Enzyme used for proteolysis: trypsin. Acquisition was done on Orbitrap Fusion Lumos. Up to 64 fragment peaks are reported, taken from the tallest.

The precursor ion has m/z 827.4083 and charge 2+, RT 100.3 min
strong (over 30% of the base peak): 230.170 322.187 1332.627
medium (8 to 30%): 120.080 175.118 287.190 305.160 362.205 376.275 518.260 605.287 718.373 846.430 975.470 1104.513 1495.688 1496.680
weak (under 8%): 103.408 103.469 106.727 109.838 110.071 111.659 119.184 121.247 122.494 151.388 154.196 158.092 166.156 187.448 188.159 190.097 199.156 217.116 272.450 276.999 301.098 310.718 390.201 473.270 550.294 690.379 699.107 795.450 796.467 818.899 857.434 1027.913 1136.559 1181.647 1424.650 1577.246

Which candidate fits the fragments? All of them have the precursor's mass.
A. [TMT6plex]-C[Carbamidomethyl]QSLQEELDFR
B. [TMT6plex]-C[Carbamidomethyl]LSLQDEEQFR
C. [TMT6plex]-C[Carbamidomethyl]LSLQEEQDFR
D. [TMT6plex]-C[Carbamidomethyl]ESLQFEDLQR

[TMT6plex]-C[Carbamidomethyl]QSLQEELDFR, listed as A. b and y ions matched: 12 for A, 4 for B, 4 for C and 2 for D.

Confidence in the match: very strong
Peak labels: y1 = 175.118; y2 = 322.187; y4 = 550.294; y9 = 1136.559; b1 = 390.201; b2 = 518.260; b3 = 605.287; b4 = 718.373; b5 = 846.430; b6 = 975.470; b7 = 1104.513; b9 = 1332.627; y1-NH3 = 158.092; y2-NH3 = 305.160; a1 = 362.205; a4 = 690.379; parent-NH3++ = 818.899; Imm-F = 120.080; cleaved tag = 230.170